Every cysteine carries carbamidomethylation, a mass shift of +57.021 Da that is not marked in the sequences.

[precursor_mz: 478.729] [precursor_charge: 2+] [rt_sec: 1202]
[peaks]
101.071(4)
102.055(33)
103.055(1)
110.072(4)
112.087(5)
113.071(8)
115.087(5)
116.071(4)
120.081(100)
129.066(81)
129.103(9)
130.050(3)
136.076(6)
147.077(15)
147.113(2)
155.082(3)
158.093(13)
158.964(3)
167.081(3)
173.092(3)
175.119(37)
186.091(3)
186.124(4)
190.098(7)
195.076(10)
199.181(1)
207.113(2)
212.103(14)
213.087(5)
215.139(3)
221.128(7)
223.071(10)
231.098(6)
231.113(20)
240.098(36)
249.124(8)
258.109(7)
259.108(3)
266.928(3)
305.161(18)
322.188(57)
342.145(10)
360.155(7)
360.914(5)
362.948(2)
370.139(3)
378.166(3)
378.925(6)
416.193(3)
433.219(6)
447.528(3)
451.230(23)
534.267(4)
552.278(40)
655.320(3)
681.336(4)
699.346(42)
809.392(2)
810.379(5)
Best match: EQFTEFR (prob. 99%)
Modifications: none
Formula: C43H61N11O14
Calculated mass: 955.4399 Da
Matched intensity: 67%
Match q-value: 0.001
Species: Equus caballus
Precursor neutral mass: 955.443 Da
Labelled peaks: 175.119: y(1) +R, 322.188: y(2) +F, 451.230: y(3) +E, 552.278: y(4) +T, 699.346: y(5) +F, 258.109: b(2) +EQ, 158.093: y(1)-NH3, 305.161: y(2)-NH3, 433.219: y(3)-H2O, 534.267: y(4)-H2O, 681.336: y(5)-H2O, 809.392: y(6)-H2O, 810.379: y(6)-NH3, 240.098: b(2)-H2O, 102.055: a(1), 213.087: internal TE-H2O, 221.128: internal FT-CO, 231.098: internal TE, 231.113: internal FT-H2O, 249.124: internal FT, 360.155: internal FTE-H2O, 378.166: internal FTE, 101.071: Imm-Q, 112.087: Imm-R-NH3, 120.081: Imm-F

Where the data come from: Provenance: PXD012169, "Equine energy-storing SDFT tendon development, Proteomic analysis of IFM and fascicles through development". The sample analysed here came from Equus caballus. Conditions of this sample: material: superficial digital flexor tendon interfascicular matrix; time: foetus (6-9 months gestation). Proteins were digested with trypsin. Acquired on Q Exactive.